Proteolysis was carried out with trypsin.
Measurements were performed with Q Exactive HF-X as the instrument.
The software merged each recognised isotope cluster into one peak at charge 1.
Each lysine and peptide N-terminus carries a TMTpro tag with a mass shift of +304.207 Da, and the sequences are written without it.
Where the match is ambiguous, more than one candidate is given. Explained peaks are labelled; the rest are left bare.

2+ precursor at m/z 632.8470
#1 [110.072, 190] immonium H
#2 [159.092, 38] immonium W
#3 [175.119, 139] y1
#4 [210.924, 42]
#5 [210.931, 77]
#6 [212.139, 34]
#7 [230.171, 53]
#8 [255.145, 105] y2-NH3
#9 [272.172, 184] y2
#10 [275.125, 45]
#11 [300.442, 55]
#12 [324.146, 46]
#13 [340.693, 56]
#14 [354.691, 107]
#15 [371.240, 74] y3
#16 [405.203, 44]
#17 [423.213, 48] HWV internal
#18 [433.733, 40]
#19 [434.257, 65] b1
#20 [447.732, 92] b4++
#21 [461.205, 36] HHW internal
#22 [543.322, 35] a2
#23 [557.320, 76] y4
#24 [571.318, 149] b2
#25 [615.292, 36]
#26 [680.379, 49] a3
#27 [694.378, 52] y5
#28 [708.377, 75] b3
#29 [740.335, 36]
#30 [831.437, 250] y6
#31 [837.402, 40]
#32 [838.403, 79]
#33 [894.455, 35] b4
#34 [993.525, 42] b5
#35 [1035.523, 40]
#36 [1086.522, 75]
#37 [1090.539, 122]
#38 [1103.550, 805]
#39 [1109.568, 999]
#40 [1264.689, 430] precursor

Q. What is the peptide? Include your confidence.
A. EHHWVPR (99%)

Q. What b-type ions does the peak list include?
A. b1, b2, b3, b4 and b5.

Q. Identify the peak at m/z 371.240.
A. It is y3 at m/z 371.240: the last 3 residues (VPR), charge 1+.